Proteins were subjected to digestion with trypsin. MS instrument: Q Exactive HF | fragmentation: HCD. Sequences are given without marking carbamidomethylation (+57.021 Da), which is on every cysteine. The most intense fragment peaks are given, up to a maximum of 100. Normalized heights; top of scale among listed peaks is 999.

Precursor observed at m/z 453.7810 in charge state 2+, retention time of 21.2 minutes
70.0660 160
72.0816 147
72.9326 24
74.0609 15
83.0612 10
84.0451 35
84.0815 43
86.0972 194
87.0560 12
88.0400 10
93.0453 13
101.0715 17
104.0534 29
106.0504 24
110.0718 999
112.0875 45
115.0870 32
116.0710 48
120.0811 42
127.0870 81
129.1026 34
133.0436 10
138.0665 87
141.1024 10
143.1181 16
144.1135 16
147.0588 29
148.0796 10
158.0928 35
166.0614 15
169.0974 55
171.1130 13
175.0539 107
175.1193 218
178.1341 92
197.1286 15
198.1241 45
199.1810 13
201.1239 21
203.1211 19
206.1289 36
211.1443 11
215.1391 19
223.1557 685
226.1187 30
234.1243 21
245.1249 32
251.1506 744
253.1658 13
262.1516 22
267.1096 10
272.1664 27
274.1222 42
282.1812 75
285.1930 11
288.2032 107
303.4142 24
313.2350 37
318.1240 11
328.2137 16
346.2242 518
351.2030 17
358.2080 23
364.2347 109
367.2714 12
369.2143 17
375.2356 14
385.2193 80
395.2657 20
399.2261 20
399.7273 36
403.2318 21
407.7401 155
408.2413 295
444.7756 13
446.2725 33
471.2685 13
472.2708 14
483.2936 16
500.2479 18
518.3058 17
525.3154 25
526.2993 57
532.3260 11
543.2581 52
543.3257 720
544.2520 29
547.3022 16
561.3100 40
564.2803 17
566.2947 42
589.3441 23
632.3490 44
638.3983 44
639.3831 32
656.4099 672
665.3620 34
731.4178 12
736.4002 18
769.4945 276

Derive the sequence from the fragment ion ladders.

Since the precursor at m/z 453.7810 has charge 2+, its neutral mass is 905.547 Da.

y series, read from the C-terminus, starting from water plus a proton (19.018):
y1 175.1193: +156.1015 = R
y2 262.1516: +87.0323 = S
y3 375.2356: +113.0840 = L/I
y4 446.2725: +71.0369 = A
y5 543.3257: +97.0532 = P
y6 656.4099: +113.0842 = L/I
y7 769.4945: +113.0846 = L/I
Gap from the last y ion to MH+: 137.06 = H

b series (read from the N-terminus; start 1.007, a proton):
b2 251.1506: +250.1433 = a gap, perhaps H + L/I
b3 364.2347: +113.0841 = L/I
b5 532.3260: +168.0913 = a gap, perhaps A + P
Spacing between the final b ion and MH+ minus water: 356.22 = an unread stretch

We match the spectrum to HLLPALSR, calculated mass 905.545 Da. The masses do not tell L from I, so that choice is not read from the ladders.

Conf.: 99%
Ions assigned:
ion	m/z
y1 +R	175.1193
y2 +S	262.1516
y3 +L	375.2356
y4 +A	446.2725
y5 +P	543.3257
y5²⁺	272.1664
y6 +L	656.4099
y7 +L	769.4945
b2 +HL	251.1506
b3 +L	364.2347
b5 +PA	532.3260
y1-NH3	158.0928
y2-NH3	245.1249
y3-NH3	358.2080
y5-H2O	525.3154
y5-NH3	526.2993
y6-H2O	638.3983
y6-NH3	639.3831
b3-H2O	346.2242
a2	223.1557
precursor-H2O²⁺	444.7756
int(PA-CO)	141.1024
int(PA)	169.0974
int(LS)	201.1239
int(LP)	211.1443
int(LPA)	282.1812
int(PALS)	369.2143
int(LLPA)	395.2657
immonium P	70.0660
immonium L/I	86.0972
immonium H	110.0718
immonium R-NH3	112.0875